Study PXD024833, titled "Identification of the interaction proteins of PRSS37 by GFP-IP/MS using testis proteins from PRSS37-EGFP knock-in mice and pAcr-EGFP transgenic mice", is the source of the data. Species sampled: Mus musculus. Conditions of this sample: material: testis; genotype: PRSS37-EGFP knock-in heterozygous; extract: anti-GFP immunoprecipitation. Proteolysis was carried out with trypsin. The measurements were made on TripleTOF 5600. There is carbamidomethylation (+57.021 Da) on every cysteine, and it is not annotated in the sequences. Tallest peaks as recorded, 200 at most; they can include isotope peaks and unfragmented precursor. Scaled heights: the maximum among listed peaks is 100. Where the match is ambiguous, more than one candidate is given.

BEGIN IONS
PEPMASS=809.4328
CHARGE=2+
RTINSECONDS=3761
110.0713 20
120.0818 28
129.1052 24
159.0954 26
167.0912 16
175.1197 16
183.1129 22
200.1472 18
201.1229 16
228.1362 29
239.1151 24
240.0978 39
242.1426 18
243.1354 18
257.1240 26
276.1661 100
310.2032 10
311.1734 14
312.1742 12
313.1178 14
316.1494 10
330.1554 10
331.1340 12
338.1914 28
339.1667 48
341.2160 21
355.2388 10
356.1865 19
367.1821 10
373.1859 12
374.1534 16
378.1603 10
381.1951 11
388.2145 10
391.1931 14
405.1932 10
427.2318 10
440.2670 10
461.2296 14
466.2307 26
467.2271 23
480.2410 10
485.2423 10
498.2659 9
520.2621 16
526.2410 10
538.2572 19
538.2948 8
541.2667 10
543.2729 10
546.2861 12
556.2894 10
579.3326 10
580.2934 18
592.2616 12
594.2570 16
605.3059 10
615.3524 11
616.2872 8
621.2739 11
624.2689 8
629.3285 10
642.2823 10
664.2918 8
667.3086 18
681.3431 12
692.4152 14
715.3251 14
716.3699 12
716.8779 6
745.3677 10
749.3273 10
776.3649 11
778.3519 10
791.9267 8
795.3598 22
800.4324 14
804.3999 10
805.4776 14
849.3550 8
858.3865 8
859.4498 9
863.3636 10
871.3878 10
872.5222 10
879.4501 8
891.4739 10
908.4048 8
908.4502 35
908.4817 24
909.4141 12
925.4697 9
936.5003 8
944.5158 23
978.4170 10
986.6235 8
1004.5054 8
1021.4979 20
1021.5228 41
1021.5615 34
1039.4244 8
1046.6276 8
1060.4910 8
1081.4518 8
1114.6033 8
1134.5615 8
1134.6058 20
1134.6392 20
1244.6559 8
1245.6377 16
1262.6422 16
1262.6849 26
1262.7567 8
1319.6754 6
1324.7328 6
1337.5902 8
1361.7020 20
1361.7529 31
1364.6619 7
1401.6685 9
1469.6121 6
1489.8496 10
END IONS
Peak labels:
120.0818 → imm F
175.1197 → y1
239.1151 → b2-H2O
240.0978 → b2-NH3
257.1240 → b2
276.1661 → y2
339.1667 → b3-NH3
341.2160 → int. VQI
356.1865 → b3
373.1859 → y3-H2O
391.1931 → y3
467.2271 → b4-NH3
538.2572 → y4
579.3326 → b5-H2O
667.3086 → y5
692.4152 → b6-H2O
778.3519 → y6-NH3
795.3598 → y6
800.4324 → prec-H2O++
805.4776 → b7-H2O
908.4502 → y7
1004.5054 → y8-NH3
1021.5228 → y8
1134.6058 → y9
1244.6559 → y10-H2O
1245.6377 → y10-NH3
1262.6849 → y10
1361.7529 → y11
First choice: QQVQILLQEFDTR (confidence 0.99)
Modified residues: none
Formula: C71H116N20O23
Monoisotopic mass: 1616.8522 Da
Intensity explained: 37%
Bond coverage: 11 of 12
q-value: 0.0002
Organism: Mus musculus
Measured neutral mass: 1616.851 Da